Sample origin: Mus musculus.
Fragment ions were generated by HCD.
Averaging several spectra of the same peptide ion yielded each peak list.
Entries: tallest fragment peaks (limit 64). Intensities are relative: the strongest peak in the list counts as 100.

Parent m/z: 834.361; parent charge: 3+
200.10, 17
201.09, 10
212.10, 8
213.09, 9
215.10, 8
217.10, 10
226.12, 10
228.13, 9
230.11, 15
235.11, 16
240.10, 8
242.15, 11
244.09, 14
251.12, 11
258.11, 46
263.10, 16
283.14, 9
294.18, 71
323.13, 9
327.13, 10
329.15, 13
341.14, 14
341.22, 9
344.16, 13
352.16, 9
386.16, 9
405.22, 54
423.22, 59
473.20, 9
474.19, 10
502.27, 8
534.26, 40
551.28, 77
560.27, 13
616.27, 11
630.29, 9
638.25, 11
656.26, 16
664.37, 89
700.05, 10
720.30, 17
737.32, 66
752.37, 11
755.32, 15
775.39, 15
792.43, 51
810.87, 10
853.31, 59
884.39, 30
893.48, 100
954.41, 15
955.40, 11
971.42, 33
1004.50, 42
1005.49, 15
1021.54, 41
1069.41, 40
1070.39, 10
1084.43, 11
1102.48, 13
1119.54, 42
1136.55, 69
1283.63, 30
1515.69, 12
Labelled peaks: b3+ (200.10) | int. AE (201.09) | int. QT-H2O (212.10) | int. FS-H2O (217.10) | int. QT (230.11) | int. FS (235.11) | int. QE-H2O (240.10) | int. QI (242.15) | int. DQ (244.09) | int. QE (258.11) | int. FD (263.10) | y2+ (294.18) | b4+ (329.15) | b5+ (386.16) | y3-H2O+ (405.22) | y3+ (423.22) | b6+ (473.20) | y8-H2O++ (502.27) | y4-NH3+ (534.26) | y4+ (551.28) | y9-NH3++ (560.27) | b8-H3PO4+ (656.26) | y5+ (664.37) | b9-H3PO4+ (755.32) | y6-NH3+ (775.39) | y6+ (792.43) | b9+ (853.31) | y7+ (893.48) | y8-NH3+ (1004.50) | y8-NH3+ isotope (1005.49) | y8+ (1021.54) | b11-H2O+ (1069.41) | b11-NH3+ (1070.39) | y19-H3PO4++ (1102.48) | y9-NH3+ (1119.54) | y9+ (1136.55) | y10+ (1283.63)
Likeliest peptide: AGAEGSS(+79.97)NVFSMFDQTQIQEFK (prob. 0.70); AGAEGS(+79.97)SNVFSMFDQTQIQEFK (prob. 0.25)
From protein: Myosin regulatory light chain 11 (Myl11, P97457)
Protein positions: 10-31